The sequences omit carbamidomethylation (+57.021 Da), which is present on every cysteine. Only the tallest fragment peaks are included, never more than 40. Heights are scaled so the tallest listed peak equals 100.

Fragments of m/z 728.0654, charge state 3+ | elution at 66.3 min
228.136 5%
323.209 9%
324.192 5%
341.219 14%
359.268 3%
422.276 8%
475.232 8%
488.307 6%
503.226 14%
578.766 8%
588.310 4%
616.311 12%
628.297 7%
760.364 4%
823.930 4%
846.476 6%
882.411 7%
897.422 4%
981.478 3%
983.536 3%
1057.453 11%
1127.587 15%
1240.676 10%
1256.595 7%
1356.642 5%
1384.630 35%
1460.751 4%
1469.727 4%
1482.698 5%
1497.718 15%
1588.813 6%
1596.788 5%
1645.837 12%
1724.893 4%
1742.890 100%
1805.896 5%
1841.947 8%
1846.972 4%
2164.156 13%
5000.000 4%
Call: QVLVPGGAGYIGSHCVVELVK 99%
Molecular formula: C98H160N26O28S
Calculated monoisotopic mass: 2181.1616 Da
Explained intensity: 58%
Bonds covered: 12 of 20
Observed mass: 2181.174 Da
Order taken from the database: Q1-V2, G7-A8, G9-Y10, G12-S13, C15-V17, L19-K21
What each peak is:
228.136 5% b2
323.209 9% b3-H2O
324.192 5% b3-NH3
341.219 14% b3
359.268 3% y3
422.276 8% b4-H2O
475.232 8% unassigned
488.307 6% y4
503.226 14% internal-PGGAGY
578.766 8% unassigned
588.310 4% unassigned
616.311 12% unassigned
628.297 7% unassigned
760.364 4% unassigned
823.930 4% unassigned
846.476 6% y7
882.411 7% unassigned
897.422 4% unassigned
981.478 3% unassigned
983.536 3% y8
1057.453 11% unassigned
1127.587 15% y10
1240.676 10% y11
1256.595 7% unassigned
1356.642 5% unassigned
1384.630 35% unassigned
1460.751 4% y13
1469.727 4% unassigned
1482.698 5% unassigned
1497.718 15% unassigned
1588.813 6% y15
1596.788 5% unassigned
1645.837 12% y16
1724.893 4% y17-H2O
1742.890 100% y17
1805.896 5% b18-H2O
1841.947 8% y18
1846.972 4% unassigned
2164.156 13% unassigned
5000.000 4% unassigned

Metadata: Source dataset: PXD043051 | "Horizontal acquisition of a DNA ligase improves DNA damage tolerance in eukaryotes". Origin (species): Adineta vaga. Recorded for this sample: material: whole animal soluble protein extract. For digestion, trypsin was used. Instrument: timsTOF Pro.